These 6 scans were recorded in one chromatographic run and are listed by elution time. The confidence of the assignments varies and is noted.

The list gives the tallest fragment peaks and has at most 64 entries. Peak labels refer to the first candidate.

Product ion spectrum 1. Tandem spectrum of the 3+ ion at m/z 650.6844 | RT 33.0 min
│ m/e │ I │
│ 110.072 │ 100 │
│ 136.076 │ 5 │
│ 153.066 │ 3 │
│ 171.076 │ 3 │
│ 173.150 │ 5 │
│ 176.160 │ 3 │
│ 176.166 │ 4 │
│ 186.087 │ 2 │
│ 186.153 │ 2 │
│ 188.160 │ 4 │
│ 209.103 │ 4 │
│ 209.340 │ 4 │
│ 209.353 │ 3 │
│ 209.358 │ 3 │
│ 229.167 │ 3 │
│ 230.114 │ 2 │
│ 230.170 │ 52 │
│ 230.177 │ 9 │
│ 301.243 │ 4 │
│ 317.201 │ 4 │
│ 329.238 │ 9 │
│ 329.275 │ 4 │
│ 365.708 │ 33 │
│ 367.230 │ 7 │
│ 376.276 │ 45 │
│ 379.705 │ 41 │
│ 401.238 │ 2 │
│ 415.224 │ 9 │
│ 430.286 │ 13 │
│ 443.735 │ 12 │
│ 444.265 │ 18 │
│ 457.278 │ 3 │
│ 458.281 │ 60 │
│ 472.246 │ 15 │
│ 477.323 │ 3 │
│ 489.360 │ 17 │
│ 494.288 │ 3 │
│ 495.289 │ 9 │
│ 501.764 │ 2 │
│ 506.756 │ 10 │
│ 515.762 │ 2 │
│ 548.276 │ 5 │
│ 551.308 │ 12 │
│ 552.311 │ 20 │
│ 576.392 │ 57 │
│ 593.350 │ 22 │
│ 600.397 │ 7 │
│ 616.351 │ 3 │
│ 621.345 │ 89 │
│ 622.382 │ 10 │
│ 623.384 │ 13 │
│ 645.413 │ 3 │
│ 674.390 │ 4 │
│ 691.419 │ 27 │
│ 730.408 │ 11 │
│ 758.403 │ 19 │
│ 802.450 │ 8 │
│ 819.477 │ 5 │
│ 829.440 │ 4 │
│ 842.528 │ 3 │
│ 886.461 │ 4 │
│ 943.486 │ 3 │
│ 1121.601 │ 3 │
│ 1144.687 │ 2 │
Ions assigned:
110.072	imm. H
136.076	imm. Y
186.087	int. AGG
209.103	int. HA
230.114	int. TQ
230.170	intact tag
301.243	a1
329.238	b1
376.276	y1
379.705	b4 2+
401.238	y5-H2O 2+
415.224	b5 2+
430.286	a2
443.735	b6 2+
458.281	b2
472.246	b7 2+
489.360	y2
506.756	b8-H2O 2+
515.762	b8 2+
576.392	y3
593.350	a3
621.345	b3
674.390	y4-NH3
691.419	y4
730.408	a4
758.403	b4
802.450	y5-NH3
819.477	y5
829.440	b5
886.461	b6
943.486	b7
1121.601	y9
Call: (tmt)-VEYHAGGSTQN(deam)SIK(tmt) [very high]
Molecular formula: C79[13C]8H138N20[15N]2O28; Theoretical neutral mass: 1949.0260 Da; Explained intensity: 76%; Bond coverage: 13 of 13; Residues whose order the peaks leave open: none

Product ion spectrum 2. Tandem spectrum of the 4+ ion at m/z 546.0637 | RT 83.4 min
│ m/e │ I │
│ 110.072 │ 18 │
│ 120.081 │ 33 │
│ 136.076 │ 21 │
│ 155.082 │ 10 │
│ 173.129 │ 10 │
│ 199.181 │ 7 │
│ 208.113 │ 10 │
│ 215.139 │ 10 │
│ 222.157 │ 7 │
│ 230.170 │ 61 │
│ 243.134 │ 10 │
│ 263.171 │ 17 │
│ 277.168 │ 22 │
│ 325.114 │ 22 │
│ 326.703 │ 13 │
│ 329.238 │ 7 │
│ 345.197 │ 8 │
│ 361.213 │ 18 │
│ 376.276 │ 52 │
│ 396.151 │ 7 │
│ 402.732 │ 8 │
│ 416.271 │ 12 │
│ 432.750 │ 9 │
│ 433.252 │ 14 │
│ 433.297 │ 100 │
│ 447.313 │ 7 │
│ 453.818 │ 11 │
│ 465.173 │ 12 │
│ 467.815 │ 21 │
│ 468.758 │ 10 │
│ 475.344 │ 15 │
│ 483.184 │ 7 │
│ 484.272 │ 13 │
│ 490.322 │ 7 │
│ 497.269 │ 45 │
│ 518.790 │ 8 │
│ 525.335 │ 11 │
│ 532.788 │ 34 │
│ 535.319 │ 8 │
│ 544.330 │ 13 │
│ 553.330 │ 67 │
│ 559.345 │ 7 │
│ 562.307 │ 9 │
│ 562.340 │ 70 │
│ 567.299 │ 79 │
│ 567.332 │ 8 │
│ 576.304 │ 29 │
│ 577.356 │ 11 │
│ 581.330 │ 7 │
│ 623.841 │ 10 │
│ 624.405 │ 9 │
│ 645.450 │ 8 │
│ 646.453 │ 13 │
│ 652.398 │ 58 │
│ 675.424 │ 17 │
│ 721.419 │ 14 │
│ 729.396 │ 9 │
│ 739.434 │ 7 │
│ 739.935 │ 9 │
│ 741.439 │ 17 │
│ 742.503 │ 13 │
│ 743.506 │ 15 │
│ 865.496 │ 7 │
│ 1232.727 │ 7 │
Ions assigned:
110.072	imm. H
215.139	int. LE-CO
230.170	intact tag
243.134	int. LE
277.168	b3 2+
326.703	b4 2+
329.238	b1
361.213	b5 2+
376.276	y1
402.732	b6-H2O 2+
416.271	b2
433.297	y2
468.758	b8 2+
497.269	b9 2+
525.335	a3
532.788	b10 2+
535.319	b3-H2O
544.330	y3-H2O
553.330	b3
562.340	y3
567.299	b11-H2O 2+
576.304	b11 2+
623.841	b12-H2O 2+
624.405	a4
652.398	b4
675.424	y4
721.419	b5
Call: (tmt)-VSHVS(-h2o)TGGGASLELLEGK(tmt) [moderate] / (tmt)-VSHVST(-h2o)GGGASLELLEGK(tmt) [very low]
Localization is not certain.

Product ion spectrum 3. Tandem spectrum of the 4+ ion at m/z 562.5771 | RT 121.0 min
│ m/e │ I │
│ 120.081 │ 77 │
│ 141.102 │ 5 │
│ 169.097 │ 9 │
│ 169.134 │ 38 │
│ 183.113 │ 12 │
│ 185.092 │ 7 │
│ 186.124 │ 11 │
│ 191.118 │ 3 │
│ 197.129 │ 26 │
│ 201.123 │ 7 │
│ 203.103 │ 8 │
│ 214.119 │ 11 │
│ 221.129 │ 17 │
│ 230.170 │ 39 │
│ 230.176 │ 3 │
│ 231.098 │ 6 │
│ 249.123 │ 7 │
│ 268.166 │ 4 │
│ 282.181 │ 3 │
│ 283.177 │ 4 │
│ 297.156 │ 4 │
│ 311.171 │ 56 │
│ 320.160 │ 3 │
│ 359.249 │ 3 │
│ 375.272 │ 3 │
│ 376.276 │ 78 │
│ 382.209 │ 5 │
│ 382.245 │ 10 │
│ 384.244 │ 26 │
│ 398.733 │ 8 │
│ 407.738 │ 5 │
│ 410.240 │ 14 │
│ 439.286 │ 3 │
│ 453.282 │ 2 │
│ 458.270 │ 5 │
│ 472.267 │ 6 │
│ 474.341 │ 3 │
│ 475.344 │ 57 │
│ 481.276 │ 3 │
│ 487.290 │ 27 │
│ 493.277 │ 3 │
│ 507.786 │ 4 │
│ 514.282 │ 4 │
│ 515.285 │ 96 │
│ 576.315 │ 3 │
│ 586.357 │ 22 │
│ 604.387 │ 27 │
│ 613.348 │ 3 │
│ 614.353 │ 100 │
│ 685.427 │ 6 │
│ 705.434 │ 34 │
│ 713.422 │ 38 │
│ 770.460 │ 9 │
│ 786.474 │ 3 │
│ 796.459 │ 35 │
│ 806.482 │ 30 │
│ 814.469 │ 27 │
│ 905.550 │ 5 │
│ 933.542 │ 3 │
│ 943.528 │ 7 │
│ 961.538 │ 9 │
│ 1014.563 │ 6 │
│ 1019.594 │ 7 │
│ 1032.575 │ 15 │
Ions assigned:
120.081	imm. F
141.102	int. AP-CO
169.097	int. AP
169.134	int. PV-CO
183.113	int. VT-H2O
185.092	int. TT-H2O
186.124	int. VN-CO
197.129	int. PV
201.123	int. VT
203.103	int. TT
214.119	int. VN
221.129	int. TF-CO
230.170	intact tag
231.098	int. TE
249.123	int. TF
268.166	int. APV
311.171	int. PVN
320.160	int. TFA
359.249	y1-NH3
376.276	y1
382.209	int. APVN
384.244	b2
410.240	int. PVNV
453.282	y6 2+
475.344	y2
487.290	a3
515.285	b3
586.357	a4
604.387	y3
614.353	b4
685.427	a5
705.434	y4
713.422	b5
786.474	a6
796.459	b6-H2O
806.482	y5
814.469	b6
905.550	y6
933.542	a7
943.528	b7-H2O
961.538	b7
1014.563	b8-H2O
1019.594	y7
1032.575	b8
Call: (tmt)-PGMVVTFAPVNVTTEVK(tmt) [very high]
Molecular formula: C97[13C]8H173N21[15N]2O28S; Theoretical neutral mass: 2246.2750 Da; Explained intensity: 92%; Bond coverage: 14 of 16; Residues whose order the peaks leave open: P1-G2, P9-V10

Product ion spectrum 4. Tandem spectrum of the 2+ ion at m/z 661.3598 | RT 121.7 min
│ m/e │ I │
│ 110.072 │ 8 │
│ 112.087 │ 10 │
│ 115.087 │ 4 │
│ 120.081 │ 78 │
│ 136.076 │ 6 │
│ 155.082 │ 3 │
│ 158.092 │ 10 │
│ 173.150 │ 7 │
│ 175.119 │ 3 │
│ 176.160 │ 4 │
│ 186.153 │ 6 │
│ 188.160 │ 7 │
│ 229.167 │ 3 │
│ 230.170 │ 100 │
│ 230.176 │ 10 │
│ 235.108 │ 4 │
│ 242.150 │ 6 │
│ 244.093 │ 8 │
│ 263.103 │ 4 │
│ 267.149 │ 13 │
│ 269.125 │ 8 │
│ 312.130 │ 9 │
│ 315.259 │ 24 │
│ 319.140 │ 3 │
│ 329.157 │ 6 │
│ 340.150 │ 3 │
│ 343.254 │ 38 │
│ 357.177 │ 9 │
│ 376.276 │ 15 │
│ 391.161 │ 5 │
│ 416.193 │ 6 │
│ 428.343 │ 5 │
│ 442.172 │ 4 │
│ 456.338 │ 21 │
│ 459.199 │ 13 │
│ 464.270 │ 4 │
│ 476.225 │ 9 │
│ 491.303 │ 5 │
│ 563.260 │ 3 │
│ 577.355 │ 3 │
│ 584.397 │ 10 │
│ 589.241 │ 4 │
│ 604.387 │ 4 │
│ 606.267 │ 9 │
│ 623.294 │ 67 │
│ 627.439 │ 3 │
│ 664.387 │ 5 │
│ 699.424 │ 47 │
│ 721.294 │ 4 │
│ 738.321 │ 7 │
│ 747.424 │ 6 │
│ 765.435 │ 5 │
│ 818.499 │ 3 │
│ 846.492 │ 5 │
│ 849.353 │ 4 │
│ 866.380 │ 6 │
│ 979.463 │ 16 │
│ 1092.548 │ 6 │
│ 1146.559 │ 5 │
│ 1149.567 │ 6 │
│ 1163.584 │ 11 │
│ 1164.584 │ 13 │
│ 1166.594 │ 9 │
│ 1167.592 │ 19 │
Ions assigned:
112.087	imm. R-NH3
120.081	imm. F
158.092	y1-NH3
175.119	y1
230.170	intact tag
235.108	int. DF-CO
242.150	int. LQ
244.093	int. QD
263.103	int. DF
312.130	y3-NH3
315.259	a1
329.157	y3
343.254	b1
357.177	int. LQD
391.161	int. QDF
428.343	a2
456.338	b2
459.199	y4-NH3
476.225	y4
584.397	b3
606.267	y5-NH3
623.294	y5
699.424	b4
721.294	y6-NH3
738.321	y6
818.499	a5
846.492	b5
849.353	y7-NH3
866.380	y7
979.463	y8
Call: (tmt)-LLQDFFN(-nh3)GR [moderate]

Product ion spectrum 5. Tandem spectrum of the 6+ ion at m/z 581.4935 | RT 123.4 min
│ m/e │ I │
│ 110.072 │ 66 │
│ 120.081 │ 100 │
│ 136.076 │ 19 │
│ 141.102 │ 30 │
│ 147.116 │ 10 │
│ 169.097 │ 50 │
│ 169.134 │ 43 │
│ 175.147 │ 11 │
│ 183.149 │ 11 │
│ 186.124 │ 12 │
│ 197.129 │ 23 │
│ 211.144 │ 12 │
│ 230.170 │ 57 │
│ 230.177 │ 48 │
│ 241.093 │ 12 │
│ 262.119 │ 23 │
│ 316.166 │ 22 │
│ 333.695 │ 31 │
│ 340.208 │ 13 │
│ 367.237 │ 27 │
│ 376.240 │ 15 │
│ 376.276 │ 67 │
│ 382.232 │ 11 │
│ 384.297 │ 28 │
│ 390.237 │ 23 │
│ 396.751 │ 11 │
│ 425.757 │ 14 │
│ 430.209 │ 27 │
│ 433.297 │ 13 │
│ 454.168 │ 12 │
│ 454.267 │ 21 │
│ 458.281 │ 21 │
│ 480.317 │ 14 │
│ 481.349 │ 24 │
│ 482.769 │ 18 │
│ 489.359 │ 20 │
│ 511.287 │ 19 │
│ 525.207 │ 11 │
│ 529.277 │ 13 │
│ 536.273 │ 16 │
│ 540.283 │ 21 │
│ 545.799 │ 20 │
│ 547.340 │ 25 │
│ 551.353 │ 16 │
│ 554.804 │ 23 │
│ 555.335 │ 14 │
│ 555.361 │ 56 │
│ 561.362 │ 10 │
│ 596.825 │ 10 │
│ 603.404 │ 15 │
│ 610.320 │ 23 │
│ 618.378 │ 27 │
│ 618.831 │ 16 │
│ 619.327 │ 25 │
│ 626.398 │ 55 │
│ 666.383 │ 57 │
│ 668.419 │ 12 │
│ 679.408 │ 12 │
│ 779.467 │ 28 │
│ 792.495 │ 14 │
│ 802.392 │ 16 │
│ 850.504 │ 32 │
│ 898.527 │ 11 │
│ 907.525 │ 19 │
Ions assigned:
110.072	imm. H
120.081	imm. F
230.170	intact tag
316.166	int. PAF
340.208	b4 2+
376.276	y1
396.751	b5 2+
430.209	int. PAFN
480.317	b2
529.277	int. PAFNV
536.273	y9 2+
547.340	y3
551.353	b3
610.320	b10-NH3 2+
618.378	y4
618.831	b10 2+
619.327	b10 2+ iso1
679.408	b4
792.495	b5
Call: (tmt)-HIAQLAGNSDLILPVPAFNVIN(deam)GGSHAGNK(tmt) [low] / (tmt)-HIAQLAGNSDLILPVPAFNVINGGSHAGNK(tmt) selected as M+1 [very low] / (tmt)-HIAQLAGNSDLILPVPAFN(deam)VINGGSHAGNK(tmt) [very low]
A deamidated peptide is hard to tell from a heavier isotope of the unmodified one.

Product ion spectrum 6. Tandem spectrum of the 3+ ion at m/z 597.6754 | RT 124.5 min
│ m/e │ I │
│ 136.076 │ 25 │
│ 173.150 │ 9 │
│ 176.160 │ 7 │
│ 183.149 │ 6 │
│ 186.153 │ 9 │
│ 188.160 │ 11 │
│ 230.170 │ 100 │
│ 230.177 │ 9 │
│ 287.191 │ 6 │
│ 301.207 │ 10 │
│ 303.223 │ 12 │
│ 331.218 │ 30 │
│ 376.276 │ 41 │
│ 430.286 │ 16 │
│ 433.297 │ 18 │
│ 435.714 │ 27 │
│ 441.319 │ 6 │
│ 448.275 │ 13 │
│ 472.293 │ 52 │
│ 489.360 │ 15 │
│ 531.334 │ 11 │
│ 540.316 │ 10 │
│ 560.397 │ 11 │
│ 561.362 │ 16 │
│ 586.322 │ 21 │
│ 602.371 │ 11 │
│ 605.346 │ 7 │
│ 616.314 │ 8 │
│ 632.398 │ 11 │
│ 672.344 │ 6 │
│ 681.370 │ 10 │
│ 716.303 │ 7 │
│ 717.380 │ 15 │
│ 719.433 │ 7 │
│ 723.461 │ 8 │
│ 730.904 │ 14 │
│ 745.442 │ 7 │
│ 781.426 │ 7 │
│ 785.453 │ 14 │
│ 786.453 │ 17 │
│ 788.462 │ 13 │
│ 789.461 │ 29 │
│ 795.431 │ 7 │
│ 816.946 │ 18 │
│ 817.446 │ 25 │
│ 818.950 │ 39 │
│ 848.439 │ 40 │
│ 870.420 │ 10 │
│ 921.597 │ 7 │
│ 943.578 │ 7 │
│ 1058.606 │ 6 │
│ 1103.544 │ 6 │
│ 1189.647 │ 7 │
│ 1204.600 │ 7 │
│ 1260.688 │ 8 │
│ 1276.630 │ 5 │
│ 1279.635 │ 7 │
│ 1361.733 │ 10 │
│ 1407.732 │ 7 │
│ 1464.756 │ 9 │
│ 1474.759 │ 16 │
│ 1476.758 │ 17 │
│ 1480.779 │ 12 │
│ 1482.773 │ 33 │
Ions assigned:
136.076	imm. Y
230.170	intact tag
303.223	a1
331.218	b1
376.276	y1
430.286	b2
489.360	y2
531.334	b3
560.397	y3
586.322	y8-H2O 2+
602.371	b4
681.370	y10 2+
723.461	y4
730.904	y11 2+
870.420	b6
921.597	y6
1058.606	y7
1189.647	y8
1260.688	y9
1361.733	y10
Call: (tmt)-TVTAMDVVYALK(tmt) + a sodium ion in place of a proton (+21.982 Da) (site open) [high]

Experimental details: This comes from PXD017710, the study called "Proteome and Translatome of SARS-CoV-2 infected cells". The material is from Homo sapiens. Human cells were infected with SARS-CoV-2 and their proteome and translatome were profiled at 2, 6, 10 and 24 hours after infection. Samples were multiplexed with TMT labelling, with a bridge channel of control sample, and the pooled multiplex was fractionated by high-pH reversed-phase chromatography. Conditions of this sample: run type: fraction series; material: cells; fraction: 7. Proteolysis was carried out with trypsin. The spectra come from Q Exactive HF, and fragmentation was by HCD.